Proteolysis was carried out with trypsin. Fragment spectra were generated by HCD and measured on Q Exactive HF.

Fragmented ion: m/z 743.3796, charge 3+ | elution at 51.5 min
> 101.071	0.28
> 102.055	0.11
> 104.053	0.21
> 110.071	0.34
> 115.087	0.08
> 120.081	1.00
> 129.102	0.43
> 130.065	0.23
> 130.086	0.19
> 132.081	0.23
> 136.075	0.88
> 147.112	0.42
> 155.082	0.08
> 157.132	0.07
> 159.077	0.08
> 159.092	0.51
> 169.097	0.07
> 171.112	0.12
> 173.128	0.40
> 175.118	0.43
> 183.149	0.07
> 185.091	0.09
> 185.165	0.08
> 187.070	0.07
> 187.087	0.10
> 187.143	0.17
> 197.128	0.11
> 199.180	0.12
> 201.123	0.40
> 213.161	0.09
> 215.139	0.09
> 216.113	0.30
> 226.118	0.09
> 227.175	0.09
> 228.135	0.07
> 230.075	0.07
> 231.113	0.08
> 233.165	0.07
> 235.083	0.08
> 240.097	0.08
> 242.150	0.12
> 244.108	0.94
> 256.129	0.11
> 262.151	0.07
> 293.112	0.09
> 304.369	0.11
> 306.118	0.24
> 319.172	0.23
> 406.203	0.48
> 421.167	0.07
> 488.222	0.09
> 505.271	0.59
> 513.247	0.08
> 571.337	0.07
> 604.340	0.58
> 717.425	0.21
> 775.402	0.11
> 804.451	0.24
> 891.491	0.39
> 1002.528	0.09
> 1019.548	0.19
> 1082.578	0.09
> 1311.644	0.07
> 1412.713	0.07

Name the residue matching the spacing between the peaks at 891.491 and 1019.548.
gap=128.057; residue=glutamine (Q); residue mass=128.059

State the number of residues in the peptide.
Residues: 21.

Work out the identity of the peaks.
- y1 +R, 175.118
- y2 +S, 262.151
- y3 +G, 319.172
- y4 +S, 406.203
- y5 +V, 505.271
- y6 +V, 604.340
- y7 +L, 717.425
- y8 +S, 804.451
- y9 +S, 891.491
- y10 +Q, 1019.548
- y12 +YE, 1311.644
- y13 +T, 1412.713
- b2 +GW, 244.108
- y10-NH3, 1002.528
- b5-H2O, 513.247
- a2, 216.113
- int. VT-CO, 173.128
- int. LV-CO, 185.165
- int. VT, 201.123
- int. LV, 213.161
- int. YE, 293.112
- int. YEQ, 421.167
- immonium Q, 101.071
- immonium E, 102.055
- immonium Y, 136.075
- immonium W, 159.092

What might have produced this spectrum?
GWVTSIATTYEQSSLVVSGSR
Reliability: firm, 99%

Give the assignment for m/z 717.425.
m/z 717.425 = y7; the last 7 residues (LVVSGSR), charge 1+.